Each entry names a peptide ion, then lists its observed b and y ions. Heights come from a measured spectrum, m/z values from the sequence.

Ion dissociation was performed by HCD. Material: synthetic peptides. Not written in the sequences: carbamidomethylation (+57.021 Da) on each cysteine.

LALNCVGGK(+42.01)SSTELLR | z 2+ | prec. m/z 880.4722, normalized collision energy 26
175.119(8) [y1]
185.128(10) [b2]
288.203(6) [y2]
298.213(5) [b3]
401.287(6) [y3]
412.255(8) [b4]
530.330(3) [y4]
572.286(6) [b5]
594.833(2) [y11++]
631.377(4) [y5]
671.354(6) [b6]
674.848(6) [y12++]
718.409(9) [y6]
728.376(2) [b7]
731.870(11) [y13++]
785.397(1) [b8]
788.412(14) [y14++]
805.441(29) [y7]
823.930(2) [y15++]
955.503(2) [b9]
975.547(8) [y8]
1032.568(21) [y9]
1089.590(100) [y10]
1188.658(30) [y11]
1348.689(18) [y12]
1462.732(10) [y13]
1575.816(2) [y14]

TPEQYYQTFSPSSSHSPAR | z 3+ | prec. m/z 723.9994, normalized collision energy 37
175.119(21) [y1]
199.108(24) [b2]
246.156(2) [y2]
284.154(4) [y5++]
327.670(3) [y6++]
328.150(13) [b3]
343.209(25) [y3]
371.186(4) [y7++]
414.702(9) [y8++]
430.241(36) [y4]
456.209(23) [b4]
463.228(36) [y9++]
506.744(15) [y10++]
567.300(26) [y5]
580.278(3) [y11++]
619.272(28) [b5]
630.802(2) [y12++]
654.332(18) [y6]
741.364(24) [y7]
776.363(2) [y14++]
782.336(14) [b6]
828.396(31) [y8]
857.895(1) [y15++]
910.394(11) [b7]
925.449(100) [y9]
1011.442(4) [b8]
1012.481(54) [y10]
1159.549(21) [y11]
1260.597(15) [y12]
1388.655(4) [y13]
1551.719(2) [y14]

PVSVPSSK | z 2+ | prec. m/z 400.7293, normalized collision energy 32
147.113(6) [y1]
197.128(14) [b2]
234.145(14) [y2]
284.160(8) [b3]
321.177(7) [y3]
383.229(2) [b4]
418.230(100) [y4]
517.298(4) [y5]
604.330(24) [y6]
703.398(13) [y7]

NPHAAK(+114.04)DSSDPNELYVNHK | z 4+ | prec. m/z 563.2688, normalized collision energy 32
147.113(9) [y1]
212.103(29) [b2]
249.145(1) [y4++]
284.172(18) [y2]
330.677(14) [y5++]
349.162(6) [b3]
367.191(3) [b6++]
371.861(2) [y9+++]
387.219(6) [y6++]
398.215(26) [y3]
410.203(2) [y10+++]
420.199(5) [b4]
424.704(4) [b7++]
451.740(2) [y7++]
491.236(9) [b5]
497.283(40) [y4]
508.762(2) [y8++]
511.736(2) [b9++]
557.288(49) [y9++]
569.250(23) [b10++]
614.801(7) [y10++]
617.776(5) [b11++]
618.287(5) [b16+++]
656.301(2) [b17+++]
658.318(8) [y11++]
660.346(100) [y5]
674.797(12) [b12++]
701.833(8) [y12++]
733.374(3) [b6]
759.347(6) [y13++]
773.430(29) [y6]
902.473(11) [y7]
1016.516(6) [y8]
1022.465(2) [b9]
1113.569(8) [y9]
1137.492(5) [b10]

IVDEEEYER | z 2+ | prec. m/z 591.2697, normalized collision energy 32
175.119(11) [y1]
213.160(18) [b2]
304.162(2) [y2]
328.187(4) [b3]
467.225(6) [y3]
596.267(10) [y4]
725.310(12) [y5]
854.353(17) [y6]
969.380(100) [y7]
1068.448(22) [y8]

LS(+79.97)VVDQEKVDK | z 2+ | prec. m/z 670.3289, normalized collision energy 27
147.113(25) [y1]
262.140(36) [y2]
281.090(6) [b2]
361.208(18) [y3]
431.219(9) [y7++]
479.227(3) [b4]
480.753(20) [y8++]
489.303(20) [y4]
530.288(23) [y9++]
613.787(13) [y10++]
618.346(13) [y5]
746.404(30) [y6]
861.431(100) [y7]
960.500(74) [y8]
1059.568(10) [y9]
1078.518(3) [b9]
1193.545(3) [b10]

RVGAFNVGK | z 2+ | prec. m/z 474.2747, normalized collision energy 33
147.113(32) [y1]
204.134(56) [y2]
256.177(1) [b2]
266.156(2) [b5++]
303.203(12) [y3]
313.198(2) [b3]
323.177(4) [b6++]
384.235(22) [b4]
417.246(3) [y4]
531.304(35) [b5]
564.314(2) [y5]
645.347(100) [b6]
692.373(1) [y7]
744.415(15) [b7]
791.441(2) [y8]
801.437(22) [b8]

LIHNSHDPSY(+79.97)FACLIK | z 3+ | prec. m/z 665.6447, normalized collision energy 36
147.113(100) [y1]
187.144(6) [y3++]
227.175(23) [b2]
260.197(55) [y2]
351.688(6) [b6++]
364.234(41) [b3]
373.281(22) [y3]
409.201(31) [b7++]
478.277(12) [b4]
501.244(16) [b9++]
533.312(32) [y4]
565.309(15) [b5]
589.769(98) [y9++]
604.349(32) [y5]
622.758(61) [b10++]
696.293(34) [b11++]
702.368(4) [b6]
715.812(5) [y11++]
731.811(26) [b12++]
751.417(44) [y6]
816.350(18) [y13++]
817.395(44) [b7]
884.879(15) [y14++]
994.447(24) [y7]
1081.479(39) [y8]
1178.532(71) [y9]
1293.558(14) [y10]
1462.615(6) [b12]

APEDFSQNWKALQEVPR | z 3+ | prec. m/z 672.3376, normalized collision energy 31
169.097(26) [b2]
175.119(8) [y1]
272.172(24) [y2]
298.140(8) [b3]
371.240(18) [y3]
413.167(14) [b4]
470.782(11) [y8++]
500.283(21) [y4]
560.235(3) [b5]
563.822(6) [y9++]
602.275(3) [b10++]
620.844(10) [y10++]
628.341(40) [y5]
684.873(8) [y11++]
728.389(44) [y12++]
741.425(42) [y6]
775.326(1) [b7]
801.923(44) [y13++]
812.462(96) [y7]
859.436(97) [y14++]
889.369(8) [b8]
923.958(100) [y15++]
940.557(36) [y8]
972.484(15) [y16++]
1126.637(10) [y9]
1240.680(6) [y10]

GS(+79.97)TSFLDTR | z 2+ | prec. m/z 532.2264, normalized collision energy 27
175.119(5) [y1]
225.027(3) [b2]
276.167(100) [y2]
326.177(2) [y5++]
391.194(40) [y3]
504.278(58) [y4]
651.346(67) [y5]
738.378(90) [y6]
839.426(8) [y7]

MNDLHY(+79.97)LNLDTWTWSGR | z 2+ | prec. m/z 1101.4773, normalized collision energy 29
175.119(11) [y1]
232.140(14) [y2]
319.172(21) [y3]
361.118(50) [b3]
505.252(26) [y4]
606.299(41) [y5]
611.261(69) [b5]
792.379(17) [y6]
854.290(91) [b6]
864.880(100) [y13++]
893.426(74) [y7]
921.422(75) [y14++]
967.374(49) [b7]
978.936(23) [y15++]
1008.453(62) [y8]
1081.417(26) [b8]
1121.537(20) [y9]
1194.501(19) [b9]
1235.580(74) [y10]
1309.528(50) [b10]
1348.664(98) [y11]
1591.694(60) [y12]

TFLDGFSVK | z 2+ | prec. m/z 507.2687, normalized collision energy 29
147.113(2) [y1]
246.181(3) [y2]
249.123(30) [b2]
333.213(5) [y3]
362.207(1) [b3]
480.282(1) [y4]
537.303(19) [y5]
652.330(35) [y6]
765.414(100) [y7]
912.483(6) [y8]

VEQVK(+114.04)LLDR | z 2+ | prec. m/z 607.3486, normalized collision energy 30
175.119(28) [y1]
229.118(45) [b2]
290.146(31) [y2]
357.177(60) [b3]
379.730(6) [y5++]
403.230(35) [y3]
429.264(10) [y6++]
493.293(20) [y7++]
516.314(61) [y4]
520.293(5) [b8++]
557.814(14) [y8++]
698.383(8) [b5]
758.452(100) [y5]
811.467(5) [b6]
857.520(72) [y6]
924.551(4) [b7]
985.579(74) [y7]
1039.578(1) [b8]
1114.621(12) [y8]

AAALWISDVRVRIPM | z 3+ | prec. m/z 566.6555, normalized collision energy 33
143.081(22) [b2]
150.058(3) [y1]
214.119(27) [b3]
247.111(6) [y2]
327.203(3) [b4]
435.771(31) [y7++]
513.282(3) [b5]
536.800(10) [y9++]
593.342(42) [y10++]
686.382(100) [y11++]
742.924(36) [y12++]
778.443(52) [y13++]
813.961(6) [y14++]